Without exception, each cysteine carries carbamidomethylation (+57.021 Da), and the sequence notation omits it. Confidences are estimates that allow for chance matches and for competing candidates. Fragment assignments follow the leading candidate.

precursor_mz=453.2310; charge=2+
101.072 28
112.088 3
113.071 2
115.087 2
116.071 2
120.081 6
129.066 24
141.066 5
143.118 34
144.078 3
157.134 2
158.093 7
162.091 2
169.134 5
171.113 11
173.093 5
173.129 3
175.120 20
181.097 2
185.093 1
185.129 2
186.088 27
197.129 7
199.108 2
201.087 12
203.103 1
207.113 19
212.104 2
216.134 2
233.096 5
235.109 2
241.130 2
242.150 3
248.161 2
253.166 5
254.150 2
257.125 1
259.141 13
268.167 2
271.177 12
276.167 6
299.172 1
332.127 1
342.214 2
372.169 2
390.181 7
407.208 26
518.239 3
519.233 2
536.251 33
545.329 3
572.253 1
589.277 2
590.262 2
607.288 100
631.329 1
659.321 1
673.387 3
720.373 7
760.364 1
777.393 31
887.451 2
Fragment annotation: {"607.288": "y5", "143.118": "GL-CO internal", "536.251": "y4", "777.393": "y7", "101.072": "a2", "186.088": "b3", "407.208": "y3", "129.066": "b2", "175.120": "y1", "259.141": "y2-NH3", "271.177": "a4", "201.087": "AE internal", "171.113": "GL internal", "158.093": "a3", "720.373": "y6", "390.181": "y3-NH3", "276.167": "y2", "173.093": "AE-CO internal", "233.096": "MT internal", "242.150": "AGL internal", "518.239": "y4-H2O", "112.088": "imm. R-NH3", "590.262": "y5-NH3", "157.134": "LA-CO internal", "589.277": "y5-H2O", "185.129": "LA internal", "760.364": "y7-NH3", "332.127": "AEM internal", "299.172": "b4"}
Call: GAGLAEMTR
Confidence in the match: 0.99
PTMs: none; Error: +4.2 ppm; Share of listed intensity explained: 81%; Backbone bonds with an ion: 7 of 8; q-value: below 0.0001; Source protein: Pyruvate, phosphate dikinase (HMPREF9195_01459, A0AA87NQM2); Observed mass: 904.447 Da

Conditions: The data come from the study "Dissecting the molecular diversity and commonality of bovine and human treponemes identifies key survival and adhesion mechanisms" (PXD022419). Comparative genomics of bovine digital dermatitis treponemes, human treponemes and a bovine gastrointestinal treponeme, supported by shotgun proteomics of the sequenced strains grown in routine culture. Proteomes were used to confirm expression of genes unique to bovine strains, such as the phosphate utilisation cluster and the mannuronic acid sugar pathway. Sample details: material: cell pellet. The proteins were cleaved with trypsin. Acquisition was done on Q Exactive.